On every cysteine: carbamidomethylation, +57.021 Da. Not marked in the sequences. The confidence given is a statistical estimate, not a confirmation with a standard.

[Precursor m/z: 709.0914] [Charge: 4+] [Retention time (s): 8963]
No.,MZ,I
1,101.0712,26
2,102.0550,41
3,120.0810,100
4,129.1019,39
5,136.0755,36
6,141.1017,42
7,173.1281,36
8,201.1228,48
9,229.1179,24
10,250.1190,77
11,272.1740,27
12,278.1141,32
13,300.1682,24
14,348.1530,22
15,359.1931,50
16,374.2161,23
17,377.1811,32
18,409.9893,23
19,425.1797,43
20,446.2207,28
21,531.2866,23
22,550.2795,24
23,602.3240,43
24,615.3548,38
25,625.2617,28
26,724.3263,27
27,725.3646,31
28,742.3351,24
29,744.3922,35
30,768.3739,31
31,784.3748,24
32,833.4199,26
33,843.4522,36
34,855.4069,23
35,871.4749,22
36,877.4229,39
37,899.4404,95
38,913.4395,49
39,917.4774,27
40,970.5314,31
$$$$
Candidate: NYFAEVEQVAFSPAHMIPGVEASPDK (0.90)
Theoretical neutral mass: 2832.3429 Da; Error: -2.3 ppm; Share of listed intensity explained: 58%; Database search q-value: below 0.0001; Source protein: Catalase (DPMN_042143, A0A9D4HWP6); Protein positions: 321-346; Precursor neutral mass: 2832.336 Da; Order not shown by the fragments: N1-Y2, A4-E5, E7-V9, A10-F11, S12-I17, P18-A22, P24-K26
Peak identities:
* 101.0712 = immonium Q
* 102.0550 = immonium E
* 120.0810 = immonium F
* 129.1019 = y1-H2O
* 136.0755 = immonium Y
* 201.1228 = internal EV-CO
* 229.1179 = internal EV
* 250.1190 = a2
* 278.1141 = b2
* 348.1530 = internal FAE
* 359.1931 = y3
* 425.1797 = b3
* 446.2207 = y4
* 550.2795 = internal PAHMI
* 625.2617 = b5
* 724.3263 = b6
* 768.3739 = y15++
* 784.3748 = y8-H2O
* 877.4229 = y17++
* 899.4404 = y9

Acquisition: Sample origin: Dreissena rostriformis bugensis. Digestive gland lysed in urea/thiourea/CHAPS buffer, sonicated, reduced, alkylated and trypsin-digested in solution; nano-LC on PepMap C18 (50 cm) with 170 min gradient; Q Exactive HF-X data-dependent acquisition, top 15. The sample: material: digestive gland. The proteins underwent trypsin digestion. Instrument for these spectra: Q Exactive HF-X.